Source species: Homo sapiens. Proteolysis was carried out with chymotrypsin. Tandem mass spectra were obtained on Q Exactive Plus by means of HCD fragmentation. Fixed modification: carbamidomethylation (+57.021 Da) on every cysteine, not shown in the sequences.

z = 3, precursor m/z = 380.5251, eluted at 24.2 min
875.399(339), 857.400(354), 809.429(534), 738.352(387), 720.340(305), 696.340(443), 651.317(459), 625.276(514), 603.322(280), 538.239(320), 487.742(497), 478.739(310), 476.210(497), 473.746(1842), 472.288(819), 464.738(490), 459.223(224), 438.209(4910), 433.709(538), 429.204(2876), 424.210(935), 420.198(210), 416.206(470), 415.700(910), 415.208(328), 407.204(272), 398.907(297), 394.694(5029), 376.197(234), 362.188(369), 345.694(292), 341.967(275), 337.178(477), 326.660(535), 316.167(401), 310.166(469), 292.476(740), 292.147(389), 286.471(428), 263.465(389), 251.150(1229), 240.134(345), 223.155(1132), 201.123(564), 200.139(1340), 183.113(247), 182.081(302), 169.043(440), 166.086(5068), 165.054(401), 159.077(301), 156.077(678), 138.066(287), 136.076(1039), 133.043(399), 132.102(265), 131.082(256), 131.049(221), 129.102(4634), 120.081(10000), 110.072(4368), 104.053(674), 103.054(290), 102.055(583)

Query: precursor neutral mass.
1138.553 Da [(m/z − 1.00728) × 3].

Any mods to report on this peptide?
No modifications to list.

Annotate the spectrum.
{"102.055": "Imm-E", "110.072": "Imm-H", "120.081": "Imm-F", "166.086": "y1", "223.155": "a2", "251.150": "b2", "337.178": "b5^2", "394.694": "b6^2", "429.204": "b7-H2O^2", "438.209": "b7^2", "478.739": "b8-H2O^2", "487.742": "b8^2", "538.239": "internal ERHD", "857.400": "b7-H2O"}

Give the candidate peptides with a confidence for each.
HLERHDSVF
Confidence in the match: 99%

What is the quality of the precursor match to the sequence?
Error +1.3 ppm vs. calculated m/z 380.5246.

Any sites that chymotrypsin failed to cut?
n = 1; after L2.

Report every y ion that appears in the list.
y1.

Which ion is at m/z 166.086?
The identity of the m/z 166.086 peak is y1: the last residue (F), charge 1+.